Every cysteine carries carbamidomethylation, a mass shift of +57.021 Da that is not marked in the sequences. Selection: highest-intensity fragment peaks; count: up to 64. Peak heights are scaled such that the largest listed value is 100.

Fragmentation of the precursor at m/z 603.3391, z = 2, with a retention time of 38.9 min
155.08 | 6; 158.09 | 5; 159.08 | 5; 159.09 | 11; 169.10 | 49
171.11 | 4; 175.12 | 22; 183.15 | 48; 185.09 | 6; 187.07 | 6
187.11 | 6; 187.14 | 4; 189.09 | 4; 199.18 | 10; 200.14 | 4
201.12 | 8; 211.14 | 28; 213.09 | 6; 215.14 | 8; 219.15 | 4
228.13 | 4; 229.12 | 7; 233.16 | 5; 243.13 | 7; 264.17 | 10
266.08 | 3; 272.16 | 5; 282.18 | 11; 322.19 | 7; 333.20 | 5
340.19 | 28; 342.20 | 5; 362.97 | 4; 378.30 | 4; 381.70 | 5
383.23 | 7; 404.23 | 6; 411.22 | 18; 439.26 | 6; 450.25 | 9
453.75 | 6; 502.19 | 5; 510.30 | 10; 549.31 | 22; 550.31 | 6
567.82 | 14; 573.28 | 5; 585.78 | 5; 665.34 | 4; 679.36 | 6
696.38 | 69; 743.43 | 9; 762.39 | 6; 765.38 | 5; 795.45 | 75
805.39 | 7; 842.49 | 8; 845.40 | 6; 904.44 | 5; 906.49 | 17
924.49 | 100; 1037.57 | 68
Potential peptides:
* APLEVFVQFR - confident, 99%
Mods: none | Chemical formula: C58H88N14O14 | Theoretical neutral mass: 1204.6604 Da | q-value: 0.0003
Matched peaks: y1-NH3 at 158.09; b2 at 169.10; y1 at 175.12; internal-PL-CO at 183.15; internal-VQ-CO at 200.14; internal-EV-CO at 201.12; internal-PL at 211.14; internal-LE-CO at 215.14; internal-VQ at 228.13; internal-EV at 229.12; internal-LE at 243.13; b3-H2O at 264.17; b3 at 282.18; y2 at 322.19; internal-PLE at 340.19; internal-LEV at 342.20; a4 at 383.23; b4 at 411.22; y3 at 450.25; b5 at 510.30; y4 at 549.31; y9(2+) at 567.82; y5-NH3 at 679.36; y5 at 696.38; y6 at 795.45; y7-H2O at 906.49; y7 at 924.49; y8 at 1037.57

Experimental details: The sample was obtained from Nicotiana benthamiana. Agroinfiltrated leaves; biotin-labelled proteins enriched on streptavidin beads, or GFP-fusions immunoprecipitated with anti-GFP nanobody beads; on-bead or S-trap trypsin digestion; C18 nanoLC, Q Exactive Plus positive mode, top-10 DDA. The sample: material: leaf; treatment: biotin labelling; time: 30 min; extract: streptavidin enrichment of biotinylated proteins. Enzyme: trypsin. Ion dissociation was performed by HCD.